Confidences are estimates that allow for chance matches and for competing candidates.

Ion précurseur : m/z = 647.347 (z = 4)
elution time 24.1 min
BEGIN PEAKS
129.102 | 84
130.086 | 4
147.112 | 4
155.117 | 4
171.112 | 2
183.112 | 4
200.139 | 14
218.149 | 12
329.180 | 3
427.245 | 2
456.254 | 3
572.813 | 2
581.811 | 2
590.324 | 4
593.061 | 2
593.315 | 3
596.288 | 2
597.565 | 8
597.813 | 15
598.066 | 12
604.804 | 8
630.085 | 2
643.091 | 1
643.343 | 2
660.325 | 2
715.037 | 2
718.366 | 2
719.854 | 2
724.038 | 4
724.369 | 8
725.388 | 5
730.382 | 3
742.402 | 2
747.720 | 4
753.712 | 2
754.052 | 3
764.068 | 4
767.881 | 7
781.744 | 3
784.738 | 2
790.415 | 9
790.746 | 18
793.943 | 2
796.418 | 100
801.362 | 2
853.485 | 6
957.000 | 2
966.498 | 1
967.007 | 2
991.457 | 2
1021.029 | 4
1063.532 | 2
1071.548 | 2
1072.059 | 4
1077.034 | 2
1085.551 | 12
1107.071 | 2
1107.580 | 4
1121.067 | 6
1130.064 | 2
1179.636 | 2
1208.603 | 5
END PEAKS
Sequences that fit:
  AKPTTRPTAKPTQPGPRPGGNEEAK	90%
Mods: none; Theoretical neutral mass: 2585.3674 Da; Cleavages seen: 9 of 24; Species: Homo sapiens; Measured neutral mass: 2585.359 Da
Peaks accounted for: y1-H2O = 129.102, y1-NH3 = 130.086, y1 = 147.112, b2-NH3 = 183.112, b2 = 200.139, y2 = 218.149, y3-H2O = 329.180, b8^2 = 427.245, PTTR internal = 456.254, y12-NH3^2 = 596.288, y23^4 = 597.565, y23^4 iso1 = 597.813, y23^4 iso2 = 598.066, y12^2 = 604.804, prec-NH3^4 = 643.091, prec-NH3^4 iso1 = 643.343, y13-NH3^2 = 660.325, y21^3 = 730.382, y22^3 = 764.068, y15^2 = 767.881, b23^3 = 790.415, b23^3 iso1 = 790.746, y23^3 = 796.418, b8 = 853.485, y19^2 = 966.498, y19^2 iso1 = 967.007, y12 = 1208.603

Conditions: Sample origin: Homo sapiens. Cleaved with trypsin. Fragmentation technique: HCD.